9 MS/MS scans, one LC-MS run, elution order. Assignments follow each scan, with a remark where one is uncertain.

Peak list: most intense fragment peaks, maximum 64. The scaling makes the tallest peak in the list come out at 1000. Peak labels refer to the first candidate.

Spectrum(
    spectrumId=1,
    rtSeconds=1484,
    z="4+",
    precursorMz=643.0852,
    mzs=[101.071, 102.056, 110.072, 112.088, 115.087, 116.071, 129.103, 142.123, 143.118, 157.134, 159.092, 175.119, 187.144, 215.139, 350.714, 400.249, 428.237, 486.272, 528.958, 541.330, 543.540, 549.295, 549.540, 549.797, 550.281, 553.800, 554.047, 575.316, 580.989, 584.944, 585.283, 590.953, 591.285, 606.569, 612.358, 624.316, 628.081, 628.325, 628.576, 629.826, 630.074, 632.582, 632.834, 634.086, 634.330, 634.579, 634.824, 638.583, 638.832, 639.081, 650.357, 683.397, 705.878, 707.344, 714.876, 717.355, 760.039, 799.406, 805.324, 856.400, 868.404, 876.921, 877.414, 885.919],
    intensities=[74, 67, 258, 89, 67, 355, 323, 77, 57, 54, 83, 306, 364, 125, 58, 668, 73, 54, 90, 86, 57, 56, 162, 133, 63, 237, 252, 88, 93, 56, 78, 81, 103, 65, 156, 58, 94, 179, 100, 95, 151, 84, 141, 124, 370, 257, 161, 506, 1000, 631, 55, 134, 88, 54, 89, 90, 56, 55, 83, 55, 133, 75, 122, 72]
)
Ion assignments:
| m/z | ion |
|---|---|
| 175.119 | y1 +R |
| 350.714 | y6(2+) |
| 400.249 | y7(2+) +V |
| 486.272 | y9(2+) +GD |
| 650.357 | y12(2+) +KAE |
| 714.876 | y13(2+) +E |
| 528.958 | y14(3+) +R |
| 580.989 | y15(3+) +R |
| 553.800 | y19(4+) |
| 885.919 | b15(2+) |
| 590.953 | b15(3+) |
| 428.237 | y3-NH3 |
| 612.358 | y5-NH3 |
| 683.397 | y6-NH3 |
| 705.878 | y13-H2O(2+) |
| 876.921 | b15-H2O(2+) |
| 877.414 | b15-NH3(2+) |
| 102.056 | a1 |
| 215.139 | a2 |
| 638.583 | parent-H2O(4+) |
| 638.832 | parent-NH3(4+) |
| 112.088 | imm. R-NH3 |
| 554.047 | y19(4+)+i |
| 591.285 | b15(3+)+i |
| 639.081 | parent-NH3(4+)+i |
Rank 1: ELDGERERREKAEGDVAALNRR - highly likely

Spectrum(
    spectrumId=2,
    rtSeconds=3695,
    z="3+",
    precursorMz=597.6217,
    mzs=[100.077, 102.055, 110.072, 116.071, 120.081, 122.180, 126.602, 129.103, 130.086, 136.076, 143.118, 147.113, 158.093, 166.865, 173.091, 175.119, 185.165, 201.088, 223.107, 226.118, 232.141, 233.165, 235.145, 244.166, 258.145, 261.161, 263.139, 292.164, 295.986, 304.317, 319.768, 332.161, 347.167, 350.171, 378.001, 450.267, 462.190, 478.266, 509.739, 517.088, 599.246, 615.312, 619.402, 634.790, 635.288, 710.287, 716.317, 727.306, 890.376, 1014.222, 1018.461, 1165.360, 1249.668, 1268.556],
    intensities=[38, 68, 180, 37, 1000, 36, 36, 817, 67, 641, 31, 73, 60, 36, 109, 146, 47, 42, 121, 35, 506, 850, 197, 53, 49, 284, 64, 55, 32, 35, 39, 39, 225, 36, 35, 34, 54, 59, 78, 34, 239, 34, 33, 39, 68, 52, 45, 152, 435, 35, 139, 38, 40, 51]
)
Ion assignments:
| m/z | ion |
|---|---|
| 175.119 | y1 +R |
| 232.141 | y2 +G |
| 347.167 | y3 +D |
| 462.190 | y4 +D |
| 599.246 | y5 +H |
| 727.306 | y6 +Q |
| 890.376 | y7 +Y |
| 1018.461 | y8 +K |
| 509.739 | y8(2+) |
| 1268.556 | y10 +SY |
| 634.790 | y10(2+) |
| 716.317 | y11(2+) +Y |
| 261.161 | b2 +FI |
| 158.093 | y1-NH3 |
| 710.287 | y6-NH3 |
| 233.165 | a2 |
| 235.145 | int VY-CO |
| 263.139 | int VY |
| 292.164 | int YK |
| 332.161 | int VYS-H2O |
| 350.171 | int VYS |
| 110.072 | imm. H |
| 120.081 | imm. F |
| 136.076 | imm. Y |
Rank 1: FIVYSYKYQHDDGR - almost certain

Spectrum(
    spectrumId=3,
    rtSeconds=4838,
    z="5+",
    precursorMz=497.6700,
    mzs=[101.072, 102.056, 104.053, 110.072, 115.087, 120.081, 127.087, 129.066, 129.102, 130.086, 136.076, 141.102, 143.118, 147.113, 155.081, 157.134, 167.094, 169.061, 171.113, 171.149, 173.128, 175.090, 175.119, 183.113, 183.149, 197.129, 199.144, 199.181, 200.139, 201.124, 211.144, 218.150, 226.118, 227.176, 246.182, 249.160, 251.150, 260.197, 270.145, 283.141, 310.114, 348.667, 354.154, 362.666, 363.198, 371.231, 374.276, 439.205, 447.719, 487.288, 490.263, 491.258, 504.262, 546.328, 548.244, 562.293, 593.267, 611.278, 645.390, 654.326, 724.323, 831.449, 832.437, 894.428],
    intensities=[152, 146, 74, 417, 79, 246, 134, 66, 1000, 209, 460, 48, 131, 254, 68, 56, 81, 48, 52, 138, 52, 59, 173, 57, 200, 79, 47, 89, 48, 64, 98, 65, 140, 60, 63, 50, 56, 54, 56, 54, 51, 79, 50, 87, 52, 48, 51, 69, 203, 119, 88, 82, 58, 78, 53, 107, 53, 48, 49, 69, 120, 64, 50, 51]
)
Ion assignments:
| m/z | ion |
|---|---|
| 147.113 | y1 +K |
| 246.182 | y2 +V |
| 374.276 | y3 +K |
| 546.328 | y5 +GD |
| 645.390 | y6 +V |
| 831.449 | y8 +AD |
| 200.139 | b2 +KA |
| 724.323 | b6 |
| 362.666 | b6(2+) |
| 894.428 | b8 +LG |
| 447.719 | b8(2+) |
| 504.262 | b9(2+) +I |
| 129.102 | y1-H2O |
| 130.086 | y1-NH3 |
| 183.113 | b2-NH3 |
| 354.154 | b6-NH3(2+) |
| 439.205 | b8-NH3(2+) |
| 283.141 | int GPQ |
| 101.072 | imm. Q |
| 102.056 | imm. E |
| 110.072 | imm. H |
Rank 1: KAEEEHLGILGPQLHADVGDKVK as its M+1 isotope - highly likely; else KAEEEHLGILGPQ[+0.9840]LHADVGDKVK - less likely
A deamidated peptide is hard to tell from a heavier isotope of the unmodified one.

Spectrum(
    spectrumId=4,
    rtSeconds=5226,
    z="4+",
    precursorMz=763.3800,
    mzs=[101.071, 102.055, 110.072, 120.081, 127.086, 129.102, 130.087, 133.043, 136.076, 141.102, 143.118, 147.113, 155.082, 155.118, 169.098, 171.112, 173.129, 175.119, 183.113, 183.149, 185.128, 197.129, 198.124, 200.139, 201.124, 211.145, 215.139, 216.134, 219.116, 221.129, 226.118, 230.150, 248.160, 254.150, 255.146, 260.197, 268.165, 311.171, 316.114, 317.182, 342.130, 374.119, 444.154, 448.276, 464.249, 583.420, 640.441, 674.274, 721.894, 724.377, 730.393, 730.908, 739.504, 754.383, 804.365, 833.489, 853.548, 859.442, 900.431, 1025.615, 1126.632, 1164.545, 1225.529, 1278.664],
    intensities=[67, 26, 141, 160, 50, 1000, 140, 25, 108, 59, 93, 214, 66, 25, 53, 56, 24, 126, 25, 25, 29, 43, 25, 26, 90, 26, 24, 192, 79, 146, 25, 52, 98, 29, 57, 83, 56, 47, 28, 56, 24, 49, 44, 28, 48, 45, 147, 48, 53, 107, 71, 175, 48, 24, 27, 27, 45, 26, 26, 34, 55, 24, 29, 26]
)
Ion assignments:
| m/z | ion |
|---|---|
| 147.113 | y1 +K |
| 260.197 | y2 +L |
| 583.420 | y5 +PLI |
| 640.441 | y6 +G |
| 739.504 | y7 +V |
| 853.548 | y8 +N |
| 1025.615 | y10 +GD |
| 1126.632 | y11 +T |
| 216.134 | b2 +SK |
| 317.182 | b3 +T |
| 464.249 | b4 +F |
| 804.365 | b22(3+) |
| 129.102 | y1-H2O |
| 130.087 | y1-NH3 |
| 198.124 | b2-H2O |
| 1225.529 | b23-H2O(2+) |
| 254.150 | int VGP |
| 268.165 | int GPL |
| 444.154 | int PAC[+57.0215]D |
| 102.055 | imm. E |
| 110.072 | imm. H |
| 120.081 | imm. F |
| 133.043 | imm. C(cam) |
Rank 1: SKTFPAC[+57.0215]DGSHNKHN[+0.9840]ELTGDNVGPLILK - about even; else SKTFPAC[+57.0215]DGSHN[+0.9840]KHNELTGDNVGPLILK - about even
These differ only in where the modification sits.

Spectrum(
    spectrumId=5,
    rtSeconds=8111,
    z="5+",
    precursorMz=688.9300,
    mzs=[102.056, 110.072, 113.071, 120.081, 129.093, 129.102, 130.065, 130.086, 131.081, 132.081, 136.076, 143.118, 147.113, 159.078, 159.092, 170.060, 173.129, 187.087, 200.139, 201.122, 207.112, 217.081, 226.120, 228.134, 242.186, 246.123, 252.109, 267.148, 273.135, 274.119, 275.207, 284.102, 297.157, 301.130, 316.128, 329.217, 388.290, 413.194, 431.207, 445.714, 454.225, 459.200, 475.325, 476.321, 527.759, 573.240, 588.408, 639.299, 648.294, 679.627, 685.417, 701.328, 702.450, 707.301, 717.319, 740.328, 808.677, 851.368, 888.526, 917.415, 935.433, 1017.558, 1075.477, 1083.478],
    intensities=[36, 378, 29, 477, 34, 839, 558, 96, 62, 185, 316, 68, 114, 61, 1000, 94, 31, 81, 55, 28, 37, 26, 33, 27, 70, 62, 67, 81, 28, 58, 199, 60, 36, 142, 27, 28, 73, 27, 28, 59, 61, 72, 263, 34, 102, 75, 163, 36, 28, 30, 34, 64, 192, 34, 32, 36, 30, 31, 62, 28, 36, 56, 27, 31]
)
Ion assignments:
| m/z | ion |
|---|---|
| 147.113 | y1 +K |
| 275.207 | y2 +K |
| 388.290 | y3 +I |
| 475.325 | y4 +S |
| 588.408 | y5 +L |
| 702.450 | y6 +N |
| 888.526 | y7 +W |
| 1017.558 | y8 +E |
| 159.078 | b2 +GT |
| 459.200 | b4 +YH |
| 573.240 | b5 +N |
| 701.328 | b6 +K |
| 935.433 | b8 +SF |
| 707.301 | b12(2+) |
| 679.627 | b17(3+) |
| 1075.477 | b18(2+) +L |
| 717.319 | b18(3+) |
| 851.368 | b21(3+) +SWE |
| 129.102 | y1-H2O |
| 130.086 | y1-NH3 |
| 685.417 | y6-NH3 |
| 917.415 | b8-H2O |
| 131.081 | a2 |
| 173.129 | int LS-CO |
| 200.139 | int NL-CO |
| 201.122 | int LS |
| 217.081 | int TD |
| 228.134 | int NL |
| 242.186 | int IK |
| 246.123 | int SW-CO |
| 252.109 | int HN |
| 273.135 | int YH-CO |
| 274.119 | int SW |
| 301.130 | int YH |
| 316.128 | int WE |
| 329.217 | int SIK |
| 102.056 | imm. E |
| 110.072 | imm. H |
| 120.081 | imm. F |
| 136.076 | imm. Y |
| 159.092 | imm. W |
Rank 1: GTYHNKSFFTDDDKQDHLSWEWNLSIKK as its M+1 isotope - about even; else GTYHNKSFFTDDDKQ[+0.9840]DHLSWEWNLSIKK - less likely
A deamidated peptide is hard to tell from a heavier isotope of the unmodified one.

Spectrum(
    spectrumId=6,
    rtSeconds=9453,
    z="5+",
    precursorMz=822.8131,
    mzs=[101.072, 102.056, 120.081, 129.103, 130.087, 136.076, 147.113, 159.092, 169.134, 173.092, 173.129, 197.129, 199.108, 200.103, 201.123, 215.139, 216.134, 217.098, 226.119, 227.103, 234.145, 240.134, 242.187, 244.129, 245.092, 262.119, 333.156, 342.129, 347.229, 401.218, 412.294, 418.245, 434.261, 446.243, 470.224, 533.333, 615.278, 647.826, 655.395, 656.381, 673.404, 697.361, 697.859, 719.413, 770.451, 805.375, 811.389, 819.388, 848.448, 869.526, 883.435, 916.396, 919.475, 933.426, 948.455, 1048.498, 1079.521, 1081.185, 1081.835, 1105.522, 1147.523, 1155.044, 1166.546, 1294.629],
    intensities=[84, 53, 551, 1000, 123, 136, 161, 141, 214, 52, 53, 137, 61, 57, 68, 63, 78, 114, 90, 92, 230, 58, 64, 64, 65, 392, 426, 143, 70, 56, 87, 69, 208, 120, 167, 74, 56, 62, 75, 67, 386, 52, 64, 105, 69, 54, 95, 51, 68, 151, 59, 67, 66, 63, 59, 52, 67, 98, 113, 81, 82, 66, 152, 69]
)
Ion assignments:
| m/z | ion |
|---|---|
| 147.113 | y1 +K |
| 234.145 | y2 +S |
| 347.229 | y3 +L |
| 434.261 | y4 +S |
| 533.333 | y5 +V |
| 719.413 | y6 +W |
| 848.448 | y7 +E |
| 919.475 | y8 +A |
| 1079.521 | y9 +C[+57.0215] |
| 1166.546 | y10 +S |
| 1294.629 | y11 +K |
| 647.826 | y11(2+) |
| 697.361 | y12(2+) +V |
| 819.388 | y14(2+) +ED |
| 883.435 | y15(2+) +K |
| 1105.522 | y19(2+) |
| 1155.044 | y20(2+) +V |
| 1081.185 | y28(3+) |
| 262.119 | b2 +FN |
| 333.156 | b3 +A |
| 446.243 | b4 +L |
| 673.404 | b6 +KV |
| 770.451 | b7 +P |
| 869.526 | b8 +V |
| 129.103 | y1-H2O |
| 130.087 | y1-NH3 |
| 216.134 | y2-H2O |
| 245.092 | b2-NH3 |
| 655.395 | b6-H2O |
| 656.381 | b6-NH3 |
| 418.245 | a4 |
| 169.134 | int VP-CO |
| 173.092 | int TA |
| 173.129 | int SL-CO |
| 197.129 | int VP |
| 199.108 | int PE-CO |
| 200.103 | int AQ |
| 201.123 | int SL |
| 227.103 | int PE |
| 242.187 | int LK |
| 244.129 | int DK |
| 342.129 | int PED |
| 412.294 | int ALKV |
| 470.224 | int PEDK |
| 101.072 | imm. Q |
| 102.056 | imm. E |
| 120.081 | imm. F |
| 136.076 | imm. Y |
| 159.092 | imm. W |
| 697.859 | y12(2+)+i |
Rank 1: FNALKVPVPEDKYTAQVDAEEKEDVKSC[+57.0215]AEWVSLSK - almost certain

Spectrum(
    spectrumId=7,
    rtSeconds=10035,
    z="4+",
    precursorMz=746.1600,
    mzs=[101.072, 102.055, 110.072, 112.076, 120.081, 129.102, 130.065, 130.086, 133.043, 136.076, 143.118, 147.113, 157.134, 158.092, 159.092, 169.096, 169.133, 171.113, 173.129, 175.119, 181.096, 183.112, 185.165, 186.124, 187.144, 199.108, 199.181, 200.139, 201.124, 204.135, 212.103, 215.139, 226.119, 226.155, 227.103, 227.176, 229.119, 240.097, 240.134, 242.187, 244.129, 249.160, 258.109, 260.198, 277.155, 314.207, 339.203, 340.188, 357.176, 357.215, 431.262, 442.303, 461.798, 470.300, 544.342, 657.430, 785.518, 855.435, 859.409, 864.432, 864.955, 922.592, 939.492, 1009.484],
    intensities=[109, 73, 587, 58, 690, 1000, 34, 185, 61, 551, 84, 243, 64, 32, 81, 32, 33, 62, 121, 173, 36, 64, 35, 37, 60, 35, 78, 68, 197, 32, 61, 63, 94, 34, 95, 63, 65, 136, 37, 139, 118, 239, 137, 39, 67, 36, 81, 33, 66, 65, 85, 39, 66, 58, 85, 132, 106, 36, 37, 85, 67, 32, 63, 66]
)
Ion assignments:
| m/z | ion |
|---|---|
| 147.113 | y1 +K |
| 260.198 | y2 +I |
| 431.262 | y4 +GN |
| 544.342 | y5 +L |
| 657.430 | y6 +L |
| 785.518 | y7 +K |
| 922.592 | y8 +H |
| 461.798 | y8(2+) |
| 864.955 | y16(2+) |
| 244.129 | b2 +KD |
| 357.215 | b3 +I |
| 470.300 | b4 +I |
| 200.139 | b5(3+) +K |
| 249.160 | b6(3+) +F |
| 129.102 | y1-H2O |
| 130.086 | y1-NH3 |
| 242.187 | y2-H2O |
| 226.119 | b2-H2O |
| 227.103 | b2-NH3 |
| 339.203 | b3-H2O |
| 340.188 | b3-NH3 |
| 864.432 | b15-H2O(2+) |
| 442.303 | a4 |
| 143.118 | int LG-CO |
| 171.113 | int LG |
| 199.181 | int II-CO |
| 201.124 | int DI-CO |
| 227.176 | int II |
| 229.119 | int DI |
| 240.097 | int QE-H2O |
| 258.109 | int QE |
| 101.072 | imm. Q |
| 102.055 | imm. E |
| 110.072 | imm. H |
| 120.081 | imm. F |
Rank 1: KDIIKFLQEHGSDSFLAEHKLLGNIK as its M+1 isotope - more likely than not; else KDIIKFLQ[+0.9840]EHGSDSFLAEHKLLGNIK - less likely
A deamidated peptide is hard to tell from a heavier isotope of the unmodified one.

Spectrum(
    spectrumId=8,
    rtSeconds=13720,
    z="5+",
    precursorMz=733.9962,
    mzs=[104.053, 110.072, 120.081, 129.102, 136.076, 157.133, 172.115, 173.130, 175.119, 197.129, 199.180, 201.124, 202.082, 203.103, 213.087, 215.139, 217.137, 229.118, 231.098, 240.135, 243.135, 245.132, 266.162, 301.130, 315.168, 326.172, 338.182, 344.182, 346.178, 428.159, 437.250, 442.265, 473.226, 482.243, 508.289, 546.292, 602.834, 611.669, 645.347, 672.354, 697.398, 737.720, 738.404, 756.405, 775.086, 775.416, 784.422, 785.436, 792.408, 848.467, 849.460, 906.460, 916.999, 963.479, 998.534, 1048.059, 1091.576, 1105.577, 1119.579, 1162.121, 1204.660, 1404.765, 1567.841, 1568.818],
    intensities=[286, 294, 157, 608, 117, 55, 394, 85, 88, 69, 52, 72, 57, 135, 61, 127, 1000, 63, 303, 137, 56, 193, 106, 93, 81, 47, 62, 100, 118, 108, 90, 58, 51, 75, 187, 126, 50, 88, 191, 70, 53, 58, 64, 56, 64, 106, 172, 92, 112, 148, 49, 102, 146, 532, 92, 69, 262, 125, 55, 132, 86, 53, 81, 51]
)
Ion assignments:
| m/z | ion |
|---|---|
| 175.119 | y1 +R |
| 338.182 | y2 +Y |
| 437.250 | y3 +V |
| 508.289 | y4 +A |
| 645.347 | y5 +H |
| 792.408 | y6 +F |
| 906.460 | y7 +N |
| 963.479 | y8 +G |
| 482.243 | y8(2+) |
| 1091.576 | y9 +K |
| 546.292 | y9(2+) |
| 1204.660 | y10 +I |
| 602.834 | y10(2+) |
| 1404.765 | y12 +SL |
| 1567.841 | y13 +Y |
| 784.422 | y13(2+) |
| 848.467 | y14(2+) +K |
| 916.999 | y15(2+) +H |
| 611.669 | y15(3+) |
| 998.534 | y16(2+) +Y |
| 1048.059 | y17(2+) +V |
| 1105.577 | y18(2+) +D |
| 1162.121 | y19(2+) +I |
| 775.086 | y19(3+) |
| 245.132 | b2 +ML |
| 346.178 | b3 +T |
| 672.354 | b12(2+) |
| 775.416 | y13-H2O(2+) |
| 217.137 | a2 |
| 173.130 | int SI-CO |
| 197.129 | int LT-H2O |
| 201.124 | int SI |
| 202.082 | int NS |
| 203.103 | int TE-CO |
| 213.087 | int TE-H2O |
| 215.139 | int LT |
| 229.118 | int ID |
| 231.098 | int TE |
| 243.135 | int EL |
| 266.162 | int HK |
| 301.130 | int YH |
| 315.168 | int LNS |
| 326.172 | int LTE-H2O |
| 344.182 | int LTE |
| 442.265 | int LEKA |
| 473.226 | int TELE |
| 104.053 | imm. M |
| 110.072 | imm. H |
| 120.081 | imm. F |
| 136.076 | imm. Y |
Rank 1: MLTELEKALNSIIDVYHKYSLIKGNFHAVYR - almost certain

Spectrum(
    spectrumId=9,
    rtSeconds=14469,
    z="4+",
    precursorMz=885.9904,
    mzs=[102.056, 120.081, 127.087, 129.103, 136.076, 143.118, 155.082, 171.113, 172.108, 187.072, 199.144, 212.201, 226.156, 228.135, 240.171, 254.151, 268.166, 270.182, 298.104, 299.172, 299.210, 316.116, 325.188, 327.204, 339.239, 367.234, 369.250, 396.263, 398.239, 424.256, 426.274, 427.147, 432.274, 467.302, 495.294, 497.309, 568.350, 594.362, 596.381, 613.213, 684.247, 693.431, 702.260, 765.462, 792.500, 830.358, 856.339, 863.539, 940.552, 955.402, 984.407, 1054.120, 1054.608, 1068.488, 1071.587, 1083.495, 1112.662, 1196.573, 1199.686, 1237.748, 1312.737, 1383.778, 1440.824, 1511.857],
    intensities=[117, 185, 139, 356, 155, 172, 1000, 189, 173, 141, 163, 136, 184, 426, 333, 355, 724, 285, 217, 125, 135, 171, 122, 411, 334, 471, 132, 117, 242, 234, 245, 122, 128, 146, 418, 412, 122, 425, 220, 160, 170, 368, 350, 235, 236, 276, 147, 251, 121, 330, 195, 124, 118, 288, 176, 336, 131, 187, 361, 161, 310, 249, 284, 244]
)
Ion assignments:
| m/z | ion |
|---|---|
| 765.462 | y6 |
| 1112.662 | y9 +SFI |
| 1199.686 | y10 +S |
| 1440.824 | y13 +GAI |
| 1511.857 | y14 +A |
| 940.552 | y18(2+) |
| 1054.120 | y21(2+) +GAV |
| 187.072 | b2 +EG |
| 316.116 | b3 +E |
| 702.260 | b7 |
| 856.339 | b9 +PG |
| 955.402 | b10 +V |
| 1068.488 | b11 +I |
| 129.103 | y1-H2O |
| 298.104 | b3-H2O |
| 427.147 | b4-H2O |
| 613.213 | b6-H2O |
| 684.247 | b7-H2O |
| 102.056 | a1 |
| 228.135 | int VGA |
| 254.151 | int PGV |
| 268.166 | int IPG |
| 270.182 | int GVI |
| 299.172 | int AVAG |
| 325.188 | int APGV |
| 327.204 | int GIVG |
| 367.234 | int PGVI |
| 369.250 | int AVVV |
| 424.256 | int PGIVG |
| 495.294 | int PGIVGA |
| 120.081 | imm. F |
| 136.076 | imm. Y |
Rank 1: EGEEADAPGVIPGIVGAVVVAVAGAISSFIAYQKKK - highly likely

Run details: The sample was sourced from Homo sapiens. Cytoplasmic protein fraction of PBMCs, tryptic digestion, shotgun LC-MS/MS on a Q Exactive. Conditions of this sample: material: peripheral blood mononuclear cells; treatment: inflammatory stimulation; extract: cytoplasmic protein fraction; method: Q Exactive, shotgun LC-MS/MS. Digest: trypsin. The experiment used HCD for fragmentation.